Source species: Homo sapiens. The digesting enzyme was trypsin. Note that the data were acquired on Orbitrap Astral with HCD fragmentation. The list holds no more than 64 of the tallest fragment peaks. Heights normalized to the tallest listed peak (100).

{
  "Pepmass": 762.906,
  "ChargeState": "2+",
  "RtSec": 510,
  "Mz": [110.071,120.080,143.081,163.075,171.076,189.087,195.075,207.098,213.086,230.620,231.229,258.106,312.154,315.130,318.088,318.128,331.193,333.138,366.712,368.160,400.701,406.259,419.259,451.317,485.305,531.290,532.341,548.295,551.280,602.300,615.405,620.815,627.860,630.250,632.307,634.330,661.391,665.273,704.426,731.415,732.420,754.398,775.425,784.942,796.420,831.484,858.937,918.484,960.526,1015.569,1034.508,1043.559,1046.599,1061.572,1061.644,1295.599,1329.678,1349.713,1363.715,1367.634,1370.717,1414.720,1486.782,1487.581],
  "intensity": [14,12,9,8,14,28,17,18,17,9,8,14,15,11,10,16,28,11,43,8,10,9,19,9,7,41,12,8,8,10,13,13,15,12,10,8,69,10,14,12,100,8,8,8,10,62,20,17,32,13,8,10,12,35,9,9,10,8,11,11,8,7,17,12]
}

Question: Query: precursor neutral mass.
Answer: Take the m/z, subtract 1.00728, multiply what remains by 2, and you get 1523.797 Da.

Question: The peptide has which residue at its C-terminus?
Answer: Serine, written S.

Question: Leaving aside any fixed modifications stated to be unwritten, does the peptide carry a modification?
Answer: Yes (a TMTpro tag on the N-terminus).

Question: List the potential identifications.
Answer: [TMTpro]-NLEAVETLGSTS, 99%

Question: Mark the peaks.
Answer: 189.087 is y2-H2O | 207.098 is y2 | 333.138 is y4-H2O | 419.259 is b1 | 532.341 is b2 | 661.391 is b3 | 704.426 is a4 | 732.420 is b4 | 754.398 is parent-NH3^2 | 831.484 is b5 | 960.526 is b6 | 1043.559 is b7-H2O | 1061.572 is b7

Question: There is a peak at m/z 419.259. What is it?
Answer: The peak at m/z 419.259 is assigned to b1, which represents the first residue (N), charge 1+.

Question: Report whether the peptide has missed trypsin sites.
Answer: No, none.

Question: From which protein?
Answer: Sodium/potassium-transporting ATPase subunit alpha-1 (ATP1A1, P05023), residues 360 to 371 (shared; other genes: 5).